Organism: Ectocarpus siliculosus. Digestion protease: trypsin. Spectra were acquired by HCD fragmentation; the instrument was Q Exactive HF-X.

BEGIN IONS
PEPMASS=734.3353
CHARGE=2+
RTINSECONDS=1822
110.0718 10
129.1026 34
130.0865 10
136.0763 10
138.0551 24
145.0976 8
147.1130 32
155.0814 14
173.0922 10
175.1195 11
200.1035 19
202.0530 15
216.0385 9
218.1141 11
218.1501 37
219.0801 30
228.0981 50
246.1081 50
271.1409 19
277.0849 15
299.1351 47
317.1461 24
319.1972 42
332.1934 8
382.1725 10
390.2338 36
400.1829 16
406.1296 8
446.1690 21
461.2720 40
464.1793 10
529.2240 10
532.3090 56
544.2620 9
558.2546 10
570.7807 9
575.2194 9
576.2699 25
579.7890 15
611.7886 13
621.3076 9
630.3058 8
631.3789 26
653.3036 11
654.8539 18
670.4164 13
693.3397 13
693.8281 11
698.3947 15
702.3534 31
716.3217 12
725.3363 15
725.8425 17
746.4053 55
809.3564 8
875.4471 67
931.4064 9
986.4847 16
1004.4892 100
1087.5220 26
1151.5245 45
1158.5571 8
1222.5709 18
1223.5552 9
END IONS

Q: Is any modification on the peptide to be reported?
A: Yes, it is modified: oxidation on M5.

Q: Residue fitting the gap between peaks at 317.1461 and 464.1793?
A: For a gap of 147.0332, the match is methionine (M) with oxidation, with residue mass 147.0354.

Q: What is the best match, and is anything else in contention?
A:
* SGTAM(+15.99)EEDVAAATAK 99%

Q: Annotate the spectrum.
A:
y1-H2O 129.1026
y1-NH3 130.0865
internal TA-CO 145.0976
y1 147.1130
internal TA-H2O 155.0814
internal TA 173.0922
a3 218.1141
y2 218.1501
internal AM(+15.99) 219.0801
b3-H2O 228.0981
b3 246.1081
internal M(+15.99)E 277.0849
b4-H2O 299.1351
b4 317.1461
y3 319.1972
y4 390.2338
b5-CH4SO 400.1829
internal M(+15.99)EE 406.1296
b5-H2O 446.1690
y5 461.2720
b5 464.1793
b6-CH4SO 529.2240
y6 532.3090
b6-H2O 575.2194
y11²⁺ 576.2699
y12-CH4SO²⁺ 579.7890
y12²⁺ 611.7886
y7 631.3789
y13-H2O²⁺ 653.3036
precursor-H2O²⁺ 725.3363
precursor-H2O²⁺ iso1 725.8425
y8 746.4053
y9 875.4471
y10-H2O 986.4847
y10 1004.4892
y11-CH4SO 1087.5220
y11 1151.5245
y12-CH4SO 1158.5571
y12 1222.5709

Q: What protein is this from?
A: EF-hand domain-containing protein (Esi_0023_0082, D8LIW6), residues 686 to 700.